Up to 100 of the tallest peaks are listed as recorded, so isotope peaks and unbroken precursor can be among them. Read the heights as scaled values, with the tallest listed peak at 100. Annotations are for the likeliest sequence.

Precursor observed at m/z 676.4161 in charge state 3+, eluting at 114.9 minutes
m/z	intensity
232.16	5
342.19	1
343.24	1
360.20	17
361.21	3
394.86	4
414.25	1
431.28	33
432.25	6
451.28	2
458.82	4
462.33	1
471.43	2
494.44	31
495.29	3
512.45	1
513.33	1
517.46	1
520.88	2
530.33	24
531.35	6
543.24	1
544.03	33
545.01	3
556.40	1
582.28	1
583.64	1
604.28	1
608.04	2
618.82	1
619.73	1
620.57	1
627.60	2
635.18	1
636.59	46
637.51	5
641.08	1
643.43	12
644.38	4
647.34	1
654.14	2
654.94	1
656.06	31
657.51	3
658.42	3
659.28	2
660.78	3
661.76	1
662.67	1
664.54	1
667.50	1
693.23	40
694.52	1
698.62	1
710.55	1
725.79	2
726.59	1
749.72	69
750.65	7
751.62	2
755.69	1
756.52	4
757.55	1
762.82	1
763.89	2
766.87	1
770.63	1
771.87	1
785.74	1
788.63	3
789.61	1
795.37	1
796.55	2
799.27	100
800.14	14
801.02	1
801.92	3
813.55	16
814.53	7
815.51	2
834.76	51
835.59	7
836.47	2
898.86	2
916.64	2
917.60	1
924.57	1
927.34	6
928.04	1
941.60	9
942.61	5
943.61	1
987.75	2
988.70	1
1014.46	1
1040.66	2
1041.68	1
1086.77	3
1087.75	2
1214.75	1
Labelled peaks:
232.16 → y2
360.20 → y3
361.21 → y3 isotope
431.28 → y4
432.25 → y4 isotope
471.43 → y9++
494.44 → b7++
520.88 → y10++
530.33 → y5
531.35 → y5 isotope
544.03 → b8++
608.04 → b9++
636.59 → b10++
643.43 → y6
644.38 → y6 isotope
657.51 → b4-H2O
693.23 → b11++
749.72 → b12++
756.52 → y7
757.55 → y7 isotope
788.63 → b5
789.61 → b5 isotope
799.27 → b13++
813.55 → y8
814.53 → y8 isotope
834.76 → b14++
916.64 → b6
917.60 → b6 isotope
927.34 → b16++
941.60 → y9
942.61 → y9 isotope
1040.66 → y10
1041.68 → y10 isotope
1086.77 → b8
1087.75 → b8 isotope
Sequence: [TMTpro]-VLSALQAVQGLLVAQGR (prob. 0.99)
Modified residues: a TMTpro tag on the N-terminus
Error: +2.0 ppm
Matched intensity: 78%
Bond coverage: 12 of 16

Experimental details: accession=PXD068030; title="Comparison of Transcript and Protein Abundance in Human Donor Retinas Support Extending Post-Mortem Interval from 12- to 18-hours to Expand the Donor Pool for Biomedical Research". Biological source: Homo sapiens. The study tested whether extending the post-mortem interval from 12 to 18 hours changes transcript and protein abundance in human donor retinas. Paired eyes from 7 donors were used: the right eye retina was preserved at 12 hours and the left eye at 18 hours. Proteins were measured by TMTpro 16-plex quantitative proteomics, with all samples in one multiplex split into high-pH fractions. Sample conditions: material: retina (macular punch inferior to fovea); mixed in multiplex: post-mortem interval 12 h and 18 h, 7 donors; fraction: high pH fraction 50% acetonitrile. Digest: trypsin. Instrument: Orbitrap Eclipse, CID. Low-resolution MS/MS; allow 0.5 m/z on fragment masses.